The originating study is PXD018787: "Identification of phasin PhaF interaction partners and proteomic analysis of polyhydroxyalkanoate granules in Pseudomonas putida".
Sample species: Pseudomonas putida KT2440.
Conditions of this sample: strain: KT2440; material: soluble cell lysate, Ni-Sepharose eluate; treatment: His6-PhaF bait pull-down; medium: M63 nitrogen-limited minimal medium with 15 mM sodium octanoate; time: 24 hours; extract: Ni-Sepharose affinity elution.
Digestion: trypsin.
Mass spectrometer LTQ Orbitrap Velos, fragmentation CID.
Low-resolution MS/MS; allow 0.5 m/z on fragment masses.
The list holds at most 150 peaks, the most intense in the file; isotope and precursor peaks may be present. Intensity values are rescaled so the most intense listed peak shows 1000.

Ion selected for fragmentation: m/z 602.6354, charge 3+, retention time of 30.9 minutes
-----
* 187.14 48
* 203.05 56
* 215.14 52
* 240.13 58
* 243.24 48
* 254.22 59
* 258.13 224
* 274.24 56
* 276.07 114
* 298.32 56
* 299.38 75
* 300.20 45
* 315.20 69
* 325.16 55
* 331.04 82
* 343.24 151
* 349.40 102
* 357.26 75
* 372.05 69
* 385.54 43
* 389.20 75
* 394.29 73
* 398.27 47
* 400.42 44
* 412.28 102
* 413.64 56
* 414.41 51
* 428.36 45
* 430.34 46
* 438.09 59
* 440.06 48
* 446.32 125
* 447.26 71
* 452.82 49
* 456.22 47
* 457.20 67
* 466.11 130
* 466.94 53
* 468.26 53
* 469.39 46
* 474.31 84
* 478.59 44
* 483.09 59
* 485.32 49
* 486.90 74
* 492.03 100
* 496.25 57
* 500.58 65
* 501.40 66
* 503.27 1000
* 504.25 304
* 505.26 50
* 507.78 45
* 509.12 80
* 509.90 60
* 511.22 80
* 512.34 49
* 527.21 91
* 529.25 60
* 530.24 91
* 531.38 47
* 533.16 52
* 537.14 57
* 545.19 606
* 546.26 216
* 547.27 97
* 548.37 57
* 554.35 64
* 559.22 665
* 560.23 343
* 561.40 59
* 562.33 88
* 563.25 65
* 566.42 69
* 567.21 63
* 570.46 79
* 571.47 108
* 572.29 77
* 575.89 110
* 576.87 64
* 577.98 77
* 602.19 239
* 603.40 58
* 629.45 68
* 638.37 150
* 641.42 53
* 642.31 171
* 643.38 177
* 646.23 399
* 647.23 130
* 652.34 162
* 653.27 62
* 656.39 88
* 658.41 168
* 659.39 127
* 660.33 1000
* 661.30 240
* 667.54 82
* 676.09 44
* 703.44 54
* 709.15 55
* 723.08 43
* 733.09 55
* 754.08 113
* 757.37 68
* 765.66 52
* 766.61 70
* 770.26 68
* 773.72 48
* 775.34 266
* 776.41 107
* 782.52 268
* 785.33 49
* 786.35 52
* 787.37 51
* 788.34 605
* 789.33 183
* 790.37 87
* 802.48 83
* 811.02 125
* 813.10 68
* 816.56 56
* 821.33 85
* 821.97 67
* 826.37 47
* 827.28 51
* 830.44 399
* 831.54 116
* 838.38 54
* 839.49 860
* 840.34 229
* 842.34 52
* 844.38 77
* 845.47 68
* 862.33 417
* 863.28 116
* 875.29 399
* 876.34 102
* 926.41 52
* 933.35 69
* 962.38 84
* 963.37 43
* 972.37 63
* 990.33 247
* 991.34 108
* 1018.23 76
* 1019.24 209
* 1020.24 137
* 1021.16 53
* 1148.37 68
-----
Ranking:
* KNTE[+57.0215]KEGSSWVGGIEK: 45%
* [+57.0215]-KNTEKEGSSWVGGIEK: 10%
* KNTEK[+57.0215]EGSSWVGGIEK: 5%
The peaks do not settle the modification site.
Measured neutral mass: 1804.884 Da
Ions assigned, taking the likeliest candidate: y2-H2O = 258.13, y2 = 276.07, y3 = 389.20, y4 = 446.32, b8^2+ = 466.11, y5 = 503.27, y5 13C = 504.25, b4 = 530.24, b11-H2O^2+ = 643.38, b11^2+ = 652.34, b5 = 658.41, y14^2+ = 782.52, y7 = 788.34, y7 13C = 789.33, b15-H2O^2+ = 821.33, b15^2+ = 830.44, y15^2+ = 839.49, b7 = 844.38, y8 = 875.29, y8 13C = 876.34, y9 = 962.38, y9 13C = 963.37, y10 = 1019.24, y10 13C = 1020.24, y11 = 1148.37